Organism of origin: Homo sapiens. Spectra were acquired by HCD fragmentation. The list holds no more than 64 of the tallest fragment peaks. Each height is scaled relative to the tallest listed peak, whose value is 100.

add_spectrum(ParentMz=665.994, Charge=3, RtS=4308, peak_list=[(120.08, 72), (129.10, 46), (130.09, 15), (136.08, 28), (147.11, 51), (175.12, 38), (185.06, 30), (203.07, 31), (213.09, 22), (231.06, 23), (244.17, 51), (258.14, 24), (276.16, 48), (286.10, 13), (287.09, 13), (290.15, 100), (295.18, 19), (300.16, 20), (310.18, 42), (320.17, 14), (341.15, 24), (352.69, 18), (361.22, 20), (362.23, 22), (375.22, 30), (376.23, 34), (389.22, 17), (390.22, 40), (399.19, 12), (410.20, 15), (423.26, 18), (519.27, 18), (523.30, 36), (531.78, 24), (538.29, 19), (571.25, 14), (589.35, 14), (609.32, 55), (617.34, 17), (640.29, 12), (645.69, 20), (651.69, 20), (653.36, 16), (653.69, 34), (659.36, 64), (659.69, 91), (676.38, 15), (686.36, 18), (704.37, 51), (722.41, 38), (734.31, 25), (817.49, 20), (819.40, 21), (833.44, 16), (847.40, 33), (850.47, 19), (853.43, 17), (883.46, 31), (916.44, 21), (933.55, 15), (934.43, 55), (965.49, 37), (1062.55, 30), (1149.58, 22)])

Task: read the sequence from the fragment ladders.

With a charge of 3+, the precursor at m/z 665.994 amounts to 1994.960 Da as a neutral molecule.

y series, read from the C-terminus, beginning at water plus a proton (19.018):
y1 147.11: +128.09 = K
y2 310.18: +163.07 = Y
y3 423.26: +113.08 = L/I
y4 538.29: +115.03 = D
y5 609.32: +71.03 = A
y6 722.41: +113.09 = L/I
y7 850.47: +128.06 = Q
y8 965.49: +115.02 = D
y9 1062.55: +97.06 = P
y10 1149.58: +87.03 = S
Subtracting the last y ion from MH+: 846.39 = a stretch of undetermined residues

b series, read from the N-terminus, beginning at a proton (1.007):
b2 231.06: +230.05 = possibly D + D
b(n) 571.25: +340.19 = a stretch of undetermined residues
b(n) 734.31: +163.06 = Y
b(n) 847.40: +113.09 = L/I
b(n) 934.43: +87.03 = S

From these steps alone: <gap 230.05><gap 340.19>YLSPDQLADLYK. Read L as L or I.

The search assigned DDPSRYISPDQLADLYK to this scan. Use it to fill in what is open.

DD accounts for the 230.05 gap (calc. 230.054).
PSR accounts for the 340.19 gap (calc. 340.186).
Its calculated mass is 1994.959 Da, and the precursor gives 1994.960.

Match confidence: 99%
Fragment ions: y1-H2O+ at 129.10; y1-NH3+ at 130.09; Imm-Y at 136.08; y1+ at 147.11; a2+ at 203.07; b2+ at 231.06; internal LAD at 300.16; y2+ at 310.18; internal PDQ at 341.15; y3+ at 423.26; y9++ at 531.78; y4+ at 538.29; b5+ at 571.25; y5+ at 609.32; internal PSRYI at 617.34; internal PDQLAD at 640.29; internal PSRYIS at 704.37; y6+ at 722.41; b6+ at 734.31; a7+ at 819.40; y7-NH3+ at 833.44; b7+ at 847.40; y7+ at 850.47; y15++ at 883.46; b8+ at 934.43; y8+ at 965.49; y9+ at 1062.55; y10+ at 1149.58